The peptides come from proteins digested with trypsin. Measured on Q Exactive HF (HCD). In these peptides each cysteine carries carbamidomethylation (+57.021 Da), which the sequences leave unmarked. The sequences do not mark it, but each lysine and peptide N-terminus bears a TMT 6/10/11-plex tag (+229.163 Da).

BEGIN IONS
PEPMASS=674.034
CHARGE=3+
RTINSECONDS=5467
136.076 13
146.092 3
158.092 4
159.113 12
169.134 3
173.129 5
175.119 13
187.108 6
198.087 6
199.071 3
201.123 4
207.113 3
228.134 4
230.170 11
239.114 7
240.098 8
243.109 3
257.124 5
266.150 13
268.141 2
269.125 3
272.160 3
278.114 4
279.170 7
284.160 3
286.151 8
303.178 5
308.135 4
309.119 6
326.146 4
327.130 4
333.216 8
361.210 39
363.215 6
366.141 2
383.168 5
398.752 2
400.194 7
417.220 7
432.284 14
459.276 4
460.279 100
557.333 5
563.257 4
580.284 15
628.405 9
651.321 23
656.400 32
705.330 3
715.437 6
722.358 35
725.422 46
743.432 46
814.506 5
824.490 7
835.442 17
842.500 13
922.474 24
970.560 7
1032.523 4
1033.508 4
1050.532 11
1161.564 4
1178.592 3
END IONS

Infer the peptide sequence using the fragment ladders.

The precursor, m/z 674.034 with charge state 3+, has neutral mass 2019.080 Da.

y fragments, read from the C-terminus, starting with one water and one proton (19.018):
y1 175.119: +156.101 = R
y2 303.178: +128.059 = Q
y3 417.220: +114.042 = N
y4 580.284: +163.064 = Y
y5 651.321: +71.037 = A
y6 722.358: +71.037 = A
y7 835.442: +113.084 = L/I
y8 922.474: +87.032 = S
y9 1050.532: +128.058 = Q
y10 1178.592: +128.060 = Q
From the end of the y ladder to the whole peptide (MH+): 841.50 = a stretch of undetermined residues

b series read N-terminus first; origin at a proton (1.007):
b1 361.210: +360.203 = M with the terminal +229.16
b2 460.279: +99.069 = V
b3 557.333: +97.054 = P
b4 656.400: +99.067 = V
b5 743.432: +87.032 = S
b6 842.500: +99.068 = V
b7 970.560: +128.060 = Q

Matched to MVPVSVQQSLAAYNQR, 2019.077 Da calc. These steps cannot tell L from I.

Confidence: very high, 99%
Matched peaks:
- y1, 175.119
- y2, 303.178
- y3, 417.220
- y4, 580.284
- y5, 651.321
- y6, 722.358
- y7, 835.442
- y8, 922.474
- y9, 1050.532
- y10, 1178.592
- b1, 361.210
- b2, 460.279
- b3, 557.333
- b4, 656.400
- b5, 743.432
- b6, 842.500
- b7, 970.560
- y1-NH3, 158.092
- y2-NH3, 286.151
- y3-NH3, 400.194
- y4-NH3, 563.257
- y6-NH3, 705.330
- y9-H2O, 1032.523
- y9-NH3, 1033.508
- y10-NH3, 1161.564
- b5-H2O, 725.422
- b6-H2O, 824.490
- a1, 333.216
- a2, 432.284
- a4, 628.405
- a5, 715.437
- a6, 814.506
- int(VS-CO), 159.113
- int(SL-CO), 173.129
- int(VS), 187.108
- int(SL), 201.123
- int(VQ), 228.134
- int(NQ), 243.109
- int(QQ), 257.124
- int(PVS-H2O), 266.150
- int(SLA), 272.160
- int(YN), 278.114
- int(PVS), 284.160
- Imm-Y, 136.076
- whole tag, 230.170